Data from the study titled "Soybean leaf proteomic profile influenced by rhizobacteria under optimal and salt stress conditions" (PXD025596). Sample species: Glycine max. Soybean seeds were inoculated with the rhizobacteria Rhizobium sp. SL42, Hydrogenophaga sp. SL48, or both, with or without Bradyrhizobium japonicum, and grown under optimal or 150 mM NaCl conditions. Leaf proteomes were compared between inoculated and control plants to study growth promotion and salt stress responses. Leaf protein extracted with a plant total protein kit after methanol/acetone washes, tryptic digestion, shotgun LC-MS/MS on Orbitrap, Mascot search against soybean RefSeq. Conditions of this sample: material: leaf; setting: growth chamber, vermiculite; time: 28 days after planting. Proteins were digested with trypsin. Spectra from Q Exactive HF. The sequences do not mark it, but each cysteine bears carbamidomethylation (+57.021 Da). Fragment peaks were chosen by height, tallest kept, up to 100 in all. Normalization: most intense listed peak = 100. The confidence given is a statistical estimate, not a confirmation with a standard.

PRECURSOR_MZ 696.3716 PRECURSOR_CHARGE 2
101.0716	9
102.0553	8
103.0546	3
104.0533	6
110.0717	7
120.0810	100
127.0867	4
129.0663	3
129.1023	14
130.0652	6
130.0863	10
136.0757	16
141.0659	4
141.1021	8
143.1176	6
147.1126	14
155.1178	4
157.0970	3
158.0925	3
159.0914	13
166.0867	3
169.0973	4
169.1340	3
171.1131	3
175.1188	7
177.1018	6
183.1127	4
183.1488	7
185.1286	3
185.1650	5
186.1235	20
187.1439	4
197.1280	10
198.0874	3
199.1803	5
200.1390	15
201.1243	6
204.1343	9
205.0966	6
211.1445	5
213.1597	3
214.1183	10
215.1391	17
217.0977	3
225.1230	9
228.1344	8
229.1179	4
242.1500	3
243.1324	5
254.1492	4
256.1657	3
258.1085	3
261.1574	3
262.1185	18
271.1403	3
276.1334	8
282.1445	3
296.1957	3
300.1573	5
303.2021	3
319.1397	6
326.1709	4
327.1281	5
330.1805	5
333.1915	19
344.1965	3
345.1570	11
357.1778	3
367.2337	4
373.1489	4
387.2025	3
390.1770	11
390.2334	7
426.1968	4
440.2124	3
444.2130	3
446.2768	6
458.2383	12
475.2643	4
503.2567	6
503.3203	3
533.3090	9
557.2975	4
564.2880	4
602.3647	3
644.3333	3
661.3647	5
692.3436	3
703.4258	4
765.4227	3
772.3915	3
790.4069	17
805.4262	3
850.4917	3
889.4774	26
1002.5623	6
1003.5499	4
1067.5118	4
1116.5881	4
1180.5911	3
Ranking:
  AGFNIVEQSLWK, high
Mods: none
Theoretical neutral mass: 1390.7245 Da
Error: +3.0 ppm
Source protein: phosphoenolpyruvate carboxylase (PEPC17, I1LCU6)
Residues: 220-231
Protein's organism: Glycine max
What each peak is:
y1 147.1126
y2 333.1915
y3 446.2768
y4 533.3090
y5 661.3647
y6 790.4069
y7 889.4774
y8 1002.5623
b2 129.0663
b3 276.1334
b4 390.1770
b5 503.2567
y1-H2O 129.1023
y1-NH3 130.0863
y5-NH3 644.3333
y6-H2O 772.3915
b4-NH3 373.1489
a2 101.0716
a5 475.2643
int. GFN 319.1397
int. VEQ 357.1778
int. SLW 387.2025
immonium E 102.0553
immonium F 120.0810
immonium W 159.0914
Probable co-eluting peptide: ELGLQFTVISVGK (2+, m/z 695.90): y2 204.1343, b2 243.1324, b3 300.1573, y3 303.2021, y4 390.2334, y5 503.3203